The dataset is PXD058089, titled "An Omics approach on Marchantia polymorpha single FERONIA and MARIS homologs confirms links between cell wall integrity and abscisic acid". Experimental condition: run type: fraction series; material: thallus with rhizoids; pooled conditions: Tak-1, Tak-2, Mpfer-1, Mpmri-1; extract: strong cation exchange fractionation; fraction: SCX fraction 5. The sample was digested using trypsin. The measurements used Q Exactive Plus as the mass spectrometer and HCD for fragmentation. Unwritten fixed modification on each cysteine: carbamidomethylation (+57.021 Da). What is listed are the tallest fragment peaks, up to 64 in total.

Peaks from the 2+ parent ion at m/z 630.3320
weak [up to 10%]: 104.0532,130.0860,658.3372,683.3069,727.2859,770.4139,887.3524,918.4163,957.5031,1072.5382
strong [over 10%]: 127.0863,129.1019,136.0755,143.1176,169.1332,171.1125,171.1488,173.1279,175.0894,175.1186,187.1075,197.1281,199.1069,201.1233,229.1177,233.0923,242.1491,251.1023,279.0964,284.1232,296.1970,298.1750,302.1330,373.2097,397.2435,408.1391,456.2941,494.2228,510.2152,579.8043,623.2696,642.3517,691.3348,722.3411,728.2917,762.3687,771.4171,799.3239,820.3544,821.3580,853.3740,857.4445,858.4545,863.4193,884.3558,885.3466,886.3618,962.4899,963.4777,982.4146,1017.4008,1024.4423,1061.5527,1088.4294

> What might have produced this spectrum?
TPVVTASNEVSR (almost certain)

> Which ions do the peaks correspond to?
y_8 at 863.4193, a_2 at 171.1125, y_9 at 962.4899, b_3 at 298.1750, y_7 at 762.3687, y_1 at 175.1186, b_2 at 199.1069, y_10 at 1061.5527, y_6 at 691.3348, b_4 at 397.2435, int. PVV at 296.1970, y_11(2+) at 579.8043
Likely interfering peptide: YDEMVEAM[Oxidation]EK/2 at m/z 630.76, with b_2 at 279.0964, b_3 at 408.1391, y_4 at 494.2228, y_5 at 623.2696, y_6 at 722.3411, y_7 at 853.3740, y_8 at 982.4146